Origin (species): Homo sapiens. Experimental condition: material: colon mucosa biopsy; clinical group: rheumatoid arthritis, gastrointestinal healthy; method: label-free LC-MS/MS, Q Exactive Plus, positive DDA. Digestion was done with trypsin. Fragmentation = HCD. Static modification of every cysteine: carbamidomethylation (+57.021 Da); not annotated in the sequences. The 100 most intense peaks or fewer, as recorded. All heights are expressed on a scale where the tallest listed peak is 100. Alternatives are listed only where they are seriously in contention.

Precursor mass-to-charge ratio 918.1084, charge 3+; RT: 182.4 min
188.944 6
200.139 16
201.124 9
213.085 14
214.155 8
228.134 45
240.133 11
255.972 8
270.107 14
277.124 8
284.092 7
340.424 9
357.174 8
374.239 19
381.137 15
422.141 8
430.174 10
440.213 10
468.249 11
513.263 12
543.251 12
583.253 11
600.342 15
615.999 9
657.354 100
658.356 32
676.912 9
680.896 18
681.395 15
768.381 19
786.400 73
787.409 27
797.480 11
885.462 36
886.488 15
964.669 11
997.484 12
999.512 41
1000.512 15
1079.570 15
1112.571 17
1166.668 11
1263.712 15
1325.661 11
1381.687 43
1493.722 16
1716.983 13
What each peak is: 374.239 = y4 | 600.342 = y6 | 657.354 = y7 | 786.400 = y8 | 885.462 = y9 | 999.512 = y10 | 1112.571 = y11 | 1381.687 = y14 | 513.263 = b5 | 768.381 = y8-H2O | 1493.722 = y15-NH3 | 200.139 = int. IN-CO | 213.085 = int. PD | 228.134 = int. IN | 270.107 = int. GPD | 357.174 = int. NIE | 430.174 = int. PSMN | 440.213 = int. PDLN | 658.356 = y7 iso1 | 787.409 = y8 iso1 | 1000.512 = y10 iso1
Candidate: GDINIEGPSMNIEGPDLNVEGPEGGLK isolated at M+1 (confidence 0.85)
Modifications: none; Chemical formula: C116H187N31O44S; Calculated mass: 2750.3069 Da; Explained intensity: 67%; Source protein: Neuroblast differentiation-associated protein AHNAK (AHNAK, Q09666); Protein's organism: Homo sapiens; Neutral mass: 2751.303 Da (M+1 peak); Stretches of unproven order: G1-I5, E6-E13, G14-D16, P22-E23, G24-K27